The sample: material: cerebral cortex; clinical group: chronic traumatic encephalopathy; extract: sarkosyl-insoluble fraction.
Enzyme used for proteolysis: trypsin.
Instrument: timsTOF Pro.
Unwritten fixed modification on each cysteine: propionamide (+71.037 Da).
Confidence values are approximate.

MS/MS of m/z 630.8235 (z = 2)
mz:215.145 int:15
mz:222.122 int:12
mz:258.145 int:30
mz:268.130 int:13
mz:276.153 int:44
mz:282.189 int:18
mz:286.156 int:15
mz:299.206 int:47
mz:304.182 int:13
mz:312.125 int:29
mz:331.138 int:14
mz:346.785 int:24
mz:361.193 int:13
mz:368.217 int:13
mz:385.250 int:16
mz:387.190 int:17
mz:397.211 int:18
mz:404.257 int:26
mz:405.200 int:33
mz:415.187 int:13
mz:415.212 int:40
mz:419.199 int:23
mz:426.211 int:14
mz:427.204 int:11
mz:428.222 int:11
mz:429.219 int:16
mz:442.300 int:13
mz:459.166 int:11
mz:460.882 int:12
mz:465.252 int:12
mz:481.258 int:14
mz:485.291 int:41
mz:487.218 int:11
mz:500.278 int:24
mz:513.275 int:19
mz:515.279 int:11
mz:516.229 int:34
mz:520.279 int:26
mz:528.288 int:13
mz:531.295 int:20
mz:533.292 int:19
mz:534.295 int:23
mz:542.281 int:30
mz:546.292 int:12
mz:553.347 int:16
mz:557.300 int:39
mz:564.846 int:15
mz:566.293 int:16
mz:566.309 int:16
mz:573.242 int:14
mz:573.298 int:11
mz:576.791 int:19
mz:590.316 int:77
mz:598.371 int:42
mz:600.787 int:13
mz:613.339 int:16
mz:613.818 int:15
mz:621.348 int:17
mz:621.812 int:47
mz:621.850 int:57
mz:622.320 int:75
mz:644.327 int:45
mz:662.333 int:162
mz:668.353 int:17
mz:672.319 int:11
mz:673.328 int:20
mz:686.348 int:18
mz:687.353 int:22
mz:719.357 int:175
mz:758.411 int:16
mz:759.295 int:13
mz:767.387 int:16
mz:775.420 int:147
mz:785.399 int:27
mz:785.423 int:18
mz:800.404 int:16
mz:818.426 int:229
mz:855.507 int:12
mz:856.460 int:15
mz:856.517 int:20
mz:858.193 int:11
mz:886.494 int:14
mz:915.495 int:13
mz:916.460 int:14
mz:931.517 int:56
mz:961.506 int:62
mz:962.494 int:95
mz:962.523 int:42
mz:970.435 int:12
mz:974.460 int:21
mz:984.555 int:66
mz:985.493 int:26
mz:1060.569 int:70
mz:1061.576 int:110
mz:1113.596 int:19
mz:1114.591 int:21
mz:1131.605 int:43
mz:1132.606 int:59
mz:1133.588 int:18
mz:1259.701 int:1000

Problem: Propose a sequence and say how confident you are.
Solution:
  EAEIVEADKEK (firm, 99%)

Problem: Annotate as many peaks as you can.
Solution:
* 818.426 = y(7)
* 719.357 = y(6)
* 590.316 = y(5)
* 1060.569 = y(9)
* 1132.606 = y(10) M+1
* 931.517 = y(8)
* 621.812 = precursor-18^2
* 276.153 = y(2)
* 1131.605 = y(10)
* 557.300 = y(10)-18^2
* 258.145 = y(2)-18
* 542.281 = b(5)
* 312.125 = b(3)-18
* 404.257 = y(3)
* 985.493 = b(9)
* 1114.591 = y(10)-18 M+1
* 1113.596 = y(10)-18
* 566.293 = y(10)^2
* 800.404 = y(7)-18
* 573.298 = y(5)-17
Probably co-isolated: KAVWLEKEEK, charge 2, m/z 630.36; its peaks: b(3) 299.206, y(3) 405.200, b(4) 485.291, y(4) 533.292, b(5) 598.371, y(5) 662.333, y(6) 775.420, b(7) 855.507, y(7) 961.506, b(8) 984.555